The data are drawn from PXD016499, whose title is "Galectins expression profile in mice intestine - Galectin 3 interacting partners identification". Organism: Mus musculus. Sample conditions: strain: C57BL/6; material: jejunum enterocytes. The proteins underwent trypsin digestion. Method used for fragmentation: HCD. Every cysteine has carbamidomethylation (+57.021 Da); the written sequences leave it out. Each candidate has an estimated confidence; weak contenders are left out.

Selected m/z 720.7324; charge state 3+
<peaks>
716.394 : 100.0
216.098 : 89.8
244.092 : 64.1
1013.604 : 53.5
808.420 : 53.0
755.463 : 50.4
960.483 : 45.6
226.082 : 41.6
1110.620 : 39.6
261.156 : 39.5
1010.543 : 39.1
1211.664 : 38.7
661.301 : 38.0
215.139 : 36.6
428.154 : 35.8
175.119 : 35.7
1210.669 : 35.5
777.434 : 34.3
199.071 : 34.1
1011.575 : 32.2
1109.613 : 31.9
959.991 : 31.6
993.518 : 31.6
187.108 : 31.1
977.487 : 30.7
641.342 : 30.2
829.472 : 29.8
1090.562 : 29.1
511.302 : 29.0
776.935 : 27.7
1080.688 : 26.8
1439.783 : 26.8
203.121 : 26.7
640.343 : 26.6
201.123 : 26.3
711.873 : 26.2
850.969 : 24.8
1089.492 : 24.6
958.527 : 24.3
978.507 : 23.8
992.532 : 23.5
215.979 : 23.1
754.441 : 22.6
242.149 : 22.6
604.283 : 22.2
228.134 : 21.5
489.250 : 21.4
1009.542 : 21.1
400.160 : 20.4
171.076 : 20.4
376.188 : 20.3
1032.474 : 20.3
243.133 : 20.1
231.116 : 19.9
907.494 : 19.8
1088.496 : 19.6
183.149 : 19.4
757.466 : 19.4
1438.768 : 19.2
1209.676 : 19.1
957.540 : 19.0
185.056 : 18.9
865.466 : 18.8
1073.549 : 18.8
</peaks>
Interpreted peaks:
716.394 → y7
829.472 → y8
957.540 → y9
977.487 → b8
489.250 → b8^2+
1090.562 → b9
907.494 → b16^2+
1073.549 → b9-NH3
Leading candidate: QQPHLLEMLIQLPANSVTK 90%
Chemical formula: C96H162N26O28S
Mass error: -0.9 ppm
Share of listed intensity explained: 14%
Bonds covered: 6 of 18
Organism: Mus musculus
Order not shown by the fragments: Q1-M8, P13-S16, V17-K19